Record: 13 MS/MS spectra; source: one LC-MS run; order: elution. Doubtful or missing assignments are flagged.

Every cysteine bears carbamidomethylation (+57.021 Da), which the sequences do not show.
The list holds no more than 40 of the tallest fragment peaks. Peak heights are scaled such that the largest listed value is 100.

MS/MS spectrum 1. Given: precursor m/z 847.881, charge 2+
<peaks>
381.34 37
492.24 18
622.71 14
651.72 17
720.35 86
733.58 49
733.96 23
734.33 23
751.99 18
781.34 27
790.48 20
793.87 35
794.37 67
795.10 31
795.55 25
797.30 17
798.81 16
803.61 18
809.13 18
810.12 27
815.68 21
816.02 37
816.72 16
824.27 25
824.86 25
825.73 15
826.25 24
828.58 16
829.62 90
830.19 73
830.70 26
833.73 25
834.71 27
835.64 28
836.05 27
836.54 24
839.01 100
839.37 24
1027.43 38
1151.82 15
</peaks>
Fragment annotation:
381.34	y3
492.24	y4-NH3
826.25	b7
839.01	precursor-H2O^2
1027.43	y9
Rank 1: M(ox)VEEYTGMQTQPHK (prob. 0.60)

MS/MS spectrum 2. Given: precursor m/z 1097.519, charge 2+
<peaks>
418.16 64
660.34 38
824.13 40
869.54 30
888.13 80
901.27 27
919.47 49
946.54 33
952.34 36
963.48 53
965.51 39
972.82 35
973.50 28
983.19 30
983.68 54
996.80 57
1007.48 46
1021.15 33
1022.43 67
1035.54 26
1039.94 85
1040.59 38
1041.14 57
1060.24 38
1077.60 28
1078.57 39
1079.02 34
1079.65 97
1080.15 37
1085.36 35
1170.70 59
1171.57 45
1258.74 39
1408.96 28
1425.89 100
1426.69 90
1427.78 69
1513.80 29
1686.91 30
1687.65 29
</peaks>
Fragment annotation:
418.16	y4
660.34	y6
919.47	b10-H2O
973.50	y19^2
1170.70	y10
1171.57	y10 iso1
1425.89	y13
1686.91	y16
Rank 1: FTTASSSSPASPSYYNKPSSK (prob. 0.90)

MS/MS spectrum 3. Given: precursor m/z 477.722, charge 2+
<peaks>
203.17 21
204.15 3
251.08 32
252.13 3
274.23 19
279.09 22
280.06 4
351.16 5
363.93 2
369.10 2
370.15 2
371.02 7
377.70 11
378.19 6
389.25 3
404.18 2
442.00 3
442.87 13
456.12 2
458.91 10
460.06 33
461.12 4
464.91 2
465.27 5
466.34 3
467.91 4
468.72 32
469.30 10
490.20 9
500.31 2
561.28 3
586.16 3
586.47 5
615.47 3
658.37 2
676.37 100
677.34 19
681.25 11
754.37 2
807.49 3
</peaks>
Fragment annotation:
251.08	a2
274.23	y2
279.09	b2
389.25	y3
404.18	y7^2
465.27	b4
468.72	precursor-H2O^2
490.20	y4
658.37	y6-H2O
676.37	y6
677.34	y6 iso1
681.25	b6
807.49	y7
Rank 1: FMGETDVR (prob. 0.99)

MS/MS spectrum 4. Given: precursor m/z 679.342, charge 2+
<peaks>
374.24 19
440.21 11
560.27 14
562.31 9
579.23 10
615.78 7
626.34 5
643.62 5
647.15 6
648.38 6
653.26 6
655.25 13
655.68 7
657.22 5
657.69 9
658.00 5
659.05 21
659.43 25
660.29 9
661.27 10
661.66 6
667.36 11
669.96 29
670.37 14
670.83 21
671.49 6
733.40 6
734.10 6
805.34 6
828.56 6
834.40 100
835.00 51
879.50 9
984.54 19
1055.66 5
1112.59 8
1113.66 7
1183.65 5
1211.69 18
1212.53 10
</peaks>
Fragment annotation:
374.24	y4
440.21	y8^2
560.27	y6
579.23	y10^2
670.37	precursor-H2O^2
879.50	y8
984.54	b8
1055.66	b9
1112.59	b10
1113.66	b10 iso1
1183.65	a11
1211.69	b11
1212.53	b11 iso1
Rank 1: SLYDRYGEAGVK (prob. 0.99)

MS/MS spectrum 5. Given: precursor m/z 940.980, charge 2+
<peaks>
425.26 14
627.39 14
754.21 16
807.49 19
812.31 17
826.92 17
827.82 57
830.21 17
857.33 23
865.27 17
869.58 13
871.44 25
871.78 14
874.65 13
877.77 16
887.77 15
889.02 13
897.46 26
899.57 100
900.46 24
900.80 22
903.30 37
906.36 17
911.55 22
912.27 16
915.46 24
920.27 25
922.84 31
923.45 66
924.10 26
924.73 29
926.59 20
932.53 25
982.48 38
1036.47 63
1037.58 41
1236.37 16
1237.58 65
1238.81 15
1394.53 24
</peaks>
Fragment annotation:
627.39	b7-H2O
812.31	y15^2
899.57	y8
900.46	y8 iso1
982.48	b10
1036.47	y9
1037.58	y9 iso1
Rank 1: GSNVSTVAEHPQGEILSR (prob. 0.90)

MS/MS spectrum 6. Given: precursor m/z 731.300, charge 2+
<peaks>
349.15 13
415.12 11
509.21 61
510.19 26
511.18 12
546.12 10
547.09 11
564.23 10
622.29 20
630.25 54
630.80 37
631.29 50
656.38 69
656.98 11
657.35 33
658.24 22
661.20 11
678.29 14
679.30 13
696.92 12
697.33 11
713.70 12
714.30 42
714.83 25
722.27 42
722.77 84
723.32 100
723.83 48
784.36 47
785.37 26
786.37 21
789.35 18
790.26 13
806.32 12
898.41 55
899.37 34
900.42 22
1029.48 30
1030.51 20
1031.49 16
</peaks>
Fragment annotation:
349.15	y3
415.12	b4-H2O
509.21	y4
510.19	y4 iso1
564.23	b5
630.25	y11^2
656.38	y5
661.20	b6-NH3
678.29	b6
722.77	precursor-H2O^2
784.36	y7
785.37	y7 iso1
789.35	b8-NH3
806.32	b8
898.41	y8
899.37	y8 iso1
1029.48	y9
1030.51	y9 iso1
Rank 1: AMTEMNGAFCSSR (prob. 0.99)

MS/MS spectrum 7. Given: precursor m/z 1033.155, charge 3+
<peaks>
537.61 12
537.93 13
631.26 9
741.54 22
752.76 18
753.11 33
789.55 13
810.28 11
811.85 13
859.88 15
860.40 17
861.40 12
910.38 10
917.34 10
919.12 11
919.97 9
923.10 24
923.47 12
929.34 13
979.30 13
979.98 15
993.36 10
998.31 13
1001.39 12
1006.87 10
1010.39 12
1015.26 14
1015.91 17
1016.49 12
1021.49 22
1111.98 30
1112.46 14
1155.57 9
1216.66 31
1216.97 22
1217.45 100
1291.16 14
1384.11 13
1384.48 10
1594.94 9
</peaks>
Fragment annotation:
537.93	y9^2
741.54	y19^3
753.11	y13^2
789.55	y7
810.28	y14^2
859.88	y15^2
910.38	y16^2
923.47	y24^3
979.30	y17^2
1111.98	y19^2
1216.66	y21^2
1384.11	y24^2
Rank 1: NSESTFPLHQHTVDSLDDERPSIETSR (prob. 0.90)

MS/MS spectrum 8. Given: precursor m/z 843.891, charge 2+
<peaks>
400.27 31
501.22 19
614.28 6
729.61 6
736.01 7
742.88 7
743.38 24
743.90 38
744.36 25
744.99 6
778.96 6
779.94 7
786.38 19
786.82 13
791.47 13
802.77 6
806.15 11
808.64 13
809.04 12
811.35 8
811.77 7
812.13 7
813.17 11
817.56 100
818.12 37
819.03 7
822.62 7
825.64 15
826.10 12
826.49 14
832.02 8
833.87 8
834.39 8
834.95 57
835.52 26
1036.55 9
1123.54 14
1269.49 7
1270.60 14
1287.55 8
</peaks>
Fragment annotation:
400.27	y3
501.22	y4
614.28	y5
779.94	y14^2
786.38	y7
834.95	precursor-H2O^2
1036.55	y9
1123.54	y10
1269.49	b12-H2O
1270.60	y11
1287.55	b12
Rank 1: QNSSFSSYGDLTPQR (prob. 0.99)

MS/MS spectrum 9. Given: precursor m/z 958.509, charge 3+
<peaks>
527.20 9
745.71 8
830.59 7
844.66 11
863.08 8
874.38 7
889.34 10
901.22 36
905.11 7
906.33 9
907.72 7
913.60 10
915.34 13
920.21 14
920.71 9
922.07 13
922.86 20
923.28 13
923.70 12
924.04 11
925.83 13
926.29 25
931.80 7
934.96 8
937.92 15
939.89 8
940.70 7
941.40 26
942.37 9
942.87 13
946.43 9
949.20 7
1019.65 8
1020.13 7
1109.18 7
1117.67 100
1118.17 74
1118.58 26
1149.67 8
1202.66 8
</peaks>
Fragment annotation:
527.20	b5
745.71	y19^3
926.29	y15^2
946.43	y7
1019.65	y17^2
1117.67	y19^2
1202.66	y21^2
Rank 1: ILENGIPVVSNQVQHSIVDM(ox)RPQQR (prob. 0.90)

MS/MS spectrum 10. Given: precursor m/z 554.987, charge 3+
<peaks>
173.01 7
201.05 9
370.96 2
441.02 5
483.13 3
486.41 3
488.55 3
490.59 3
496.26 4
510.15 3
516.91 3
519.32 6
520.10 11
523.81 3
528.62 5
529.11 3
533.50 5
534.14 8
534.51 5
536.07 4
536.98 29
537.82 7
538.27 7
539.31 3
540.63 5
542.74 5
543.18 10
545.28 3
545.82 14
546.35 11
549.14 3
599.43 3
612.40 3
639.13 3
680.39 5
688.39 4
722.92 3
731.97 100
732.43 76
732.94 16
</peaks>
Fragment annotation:
201.05	b2
520.10	y15-H2O^3
534.14	y10-H2O^2 or y10-NH3^2
543.18	y10^2 or y5-NH3
731.97	y14^2
Rank 1: SISSGFGILLKEQGVK (prob. 0.90)

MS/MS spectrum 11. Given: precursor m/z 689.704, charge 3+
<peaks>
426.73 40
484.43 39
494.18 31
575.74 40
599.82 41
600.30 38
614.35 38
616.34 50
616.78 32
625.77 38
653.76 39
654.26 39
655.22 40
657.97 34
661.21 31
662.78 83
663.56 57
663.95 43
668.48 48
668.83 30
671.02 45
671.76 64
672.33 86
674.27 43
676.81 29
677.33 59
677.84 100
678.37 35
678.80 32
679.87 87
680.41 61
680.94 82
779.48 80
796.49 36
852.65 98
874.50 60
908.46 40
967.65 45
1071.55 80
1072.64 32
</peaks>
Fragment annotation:
484.43	y9^2
668.48	y6
796.49	y15^2
852.65	y8
874.50	b8
967.65	y9
Rank 1: RFGDNVGQLLDPSHASILK (prob. 0.90)

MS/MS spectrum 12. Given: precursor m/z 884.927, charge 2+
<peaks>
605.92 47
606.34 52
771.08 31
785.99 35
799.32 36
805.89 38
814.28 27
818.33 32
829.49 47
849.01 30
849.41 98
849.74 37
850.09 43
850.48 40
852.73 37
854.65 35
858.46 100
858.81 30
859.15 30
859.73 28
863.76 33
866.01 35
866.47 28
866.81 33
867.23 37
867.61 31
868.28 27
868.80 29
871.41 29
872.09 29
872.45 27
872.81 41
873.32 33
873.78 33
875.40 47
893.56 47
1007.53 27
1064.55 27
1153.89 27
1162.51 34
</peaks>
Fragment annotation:
893.56	y8
1162.51	b12
Rank 1: ESAFSAAVLGDNALM(ox)EK (prob. 0.60)

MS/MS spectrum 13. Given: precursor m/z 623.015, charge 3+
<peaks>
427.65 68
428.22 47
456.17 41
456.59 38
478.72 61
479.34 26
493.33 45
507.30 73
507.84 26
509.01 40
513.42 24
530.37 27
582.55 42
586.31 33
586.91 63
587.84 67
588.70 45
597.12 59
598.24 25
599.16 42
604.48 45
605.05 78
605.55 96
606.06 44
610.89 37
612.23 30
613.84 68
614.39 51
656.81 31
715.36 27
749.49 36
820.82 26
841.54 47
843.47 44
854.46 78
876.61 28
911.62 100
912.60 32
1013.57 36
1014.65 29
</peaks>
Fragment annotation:
456.59	y9^2
478.72	b9^2
507.30	b10^2
612.23	b12^2
843.47	b8
854.46	y8
911.62	y9
912.60	y9 iso1
1013.57	b10
Rank 1: IGRDSQDALGPLVDVALK (prob. 0.90)

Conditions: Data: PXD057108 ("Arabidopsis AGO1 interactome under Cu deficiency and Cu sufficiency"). Sample organism: Arabidopsis thaliana. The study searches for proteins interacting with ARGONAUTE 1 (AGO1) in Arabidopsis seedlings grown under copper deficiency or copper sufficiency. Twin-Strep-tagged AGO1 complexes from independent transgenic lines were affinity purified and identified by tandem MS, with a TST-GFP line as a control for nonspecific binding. Sample conditions: strain: Col-0; material: seedlings; time: 12 days growth; extract: Strep-Tactin affinity purification of TST-AGO1 complexes. Peptides were generated by digestion with trypsin. Spectra from Orbitrap Fusion, fragmentation method CID. Low-resolution MS/MS; allow 0.5 m/z on fragment masses.